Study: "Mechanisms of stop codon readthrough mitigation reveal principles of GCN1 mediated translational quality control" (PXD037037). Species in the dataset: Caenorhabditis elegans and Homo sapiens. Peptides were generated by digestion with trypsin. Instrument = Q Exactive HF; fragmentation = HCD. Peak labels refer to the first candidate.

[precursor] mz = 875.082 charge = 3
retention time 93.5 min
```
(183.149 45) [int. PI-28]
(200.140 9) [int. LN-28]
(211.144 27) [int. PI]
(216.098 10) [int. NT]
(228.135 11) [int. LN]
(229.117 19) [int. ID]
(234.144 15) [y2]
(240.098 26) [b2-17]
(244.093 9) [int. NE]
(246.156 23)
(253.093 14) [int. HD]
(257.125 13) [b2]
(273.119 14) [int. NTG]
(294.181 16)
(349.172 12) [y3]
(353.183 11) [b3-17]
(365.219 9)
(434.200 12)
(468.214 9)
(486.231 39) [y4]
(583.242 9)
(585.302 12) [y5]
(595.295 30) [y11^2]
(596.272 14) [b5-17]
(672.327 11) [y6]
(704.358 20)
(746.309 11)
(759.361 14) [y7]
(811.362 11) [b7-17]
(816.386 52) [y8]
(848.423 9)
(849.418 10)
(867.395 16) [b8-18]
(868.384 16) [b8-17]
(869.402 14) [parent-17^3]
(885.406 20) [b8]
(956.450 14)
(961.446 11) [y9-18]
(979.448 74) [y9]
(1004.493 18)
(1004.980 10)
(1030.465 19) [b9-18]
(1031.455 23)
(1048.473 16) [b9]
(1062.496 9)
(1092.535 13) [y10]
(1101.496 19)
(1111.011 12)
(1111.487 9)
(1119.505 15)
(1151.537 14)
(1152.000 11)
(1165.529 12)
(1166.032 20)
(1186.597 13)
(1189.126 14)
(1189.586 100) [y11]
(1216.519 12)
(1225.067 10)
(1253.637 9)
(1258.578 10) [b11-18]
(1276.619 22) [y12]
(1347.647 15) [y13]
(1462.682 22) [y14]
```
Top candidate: QQLNENTGYIDASPIYGSSVHDSK
Match confidence: very strong, 99%
Explained intensity: 68%
Bond coverage: 16 of 23
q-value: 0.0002
Protein match: peroxidase (skpo-3, H2KZ53)